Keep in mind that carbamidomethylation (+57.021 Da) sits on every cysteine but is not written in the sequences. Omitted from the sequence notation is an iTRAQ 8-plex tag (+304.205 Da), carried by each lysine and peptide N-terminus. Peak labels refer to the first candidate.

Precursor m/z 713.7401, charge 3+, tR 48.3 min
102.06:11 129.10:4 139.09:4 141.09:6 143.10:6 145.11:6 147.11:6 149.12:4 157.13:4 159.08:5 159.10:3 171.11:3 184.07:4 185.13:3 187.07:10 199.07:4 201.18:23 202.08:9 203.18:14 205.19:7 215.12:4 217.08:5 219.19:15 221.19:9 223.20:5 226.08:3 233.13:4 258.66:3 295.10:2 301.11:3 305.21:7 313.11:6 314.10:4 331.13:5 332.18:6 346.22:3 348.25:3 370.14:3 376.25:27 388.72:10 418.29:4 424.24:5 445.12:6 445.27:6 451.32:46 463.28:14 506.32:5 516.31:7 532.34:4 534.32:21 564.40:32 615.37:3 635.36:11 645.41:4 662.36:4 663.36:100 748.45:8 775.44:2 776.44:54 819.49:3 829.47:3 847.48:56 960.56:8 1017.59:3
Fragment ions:
451.32: y1 +K
564.40: y2 +L
376.25: b1 +A
463.28: b2 +S
534.32: b3 +A
663.36: b4 +E
776.44: b5 +L
847.48: b6 +A
960.56: b7 +L
1017.59: b8 +G
445.27: b2-H2O
516.31: b3-H2O
829.47: b6-H2O
348.25: a1
506.32: a3
635.36: a4
748.45: a5
819.49: a6
157.13: LA-CO internal
159.08: SA internal
171.11: LG internal
184.07: NS-H2O internal
185.13: LA internal
187.07: GE internal
199.07: SE-H2O internal
202.08: NS internal
217.08: SE internal
301.11: GEN internal
313.11: ENS-H2O internal
331.13: ENS internal
102.06: immonium E
305.21: whole tag
Ranked matches: {"ASAELALGENSEVLK": 0.99}
PTMs: only the fixed ones
Monoisotopic mass: 2138.2044 Da
Precursor error: -2.8 ppm
Matched intensity: 72%
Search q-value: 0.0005
Neutral mass: 2138.198 Da
Order not shown by the fragments: E9-V13

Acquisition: The sample comes from Rattus rattus. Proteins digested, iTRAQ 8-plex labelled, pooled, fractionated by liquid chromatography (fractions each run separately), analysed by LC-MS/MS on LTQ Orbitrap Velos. Sample details: material: INS-1E insulinoma cells; strain: INS-1E. The peptides result from digestion with trypsin. Instrument used: LTQ Orbitrap Velos. Fragmentation used: HCD.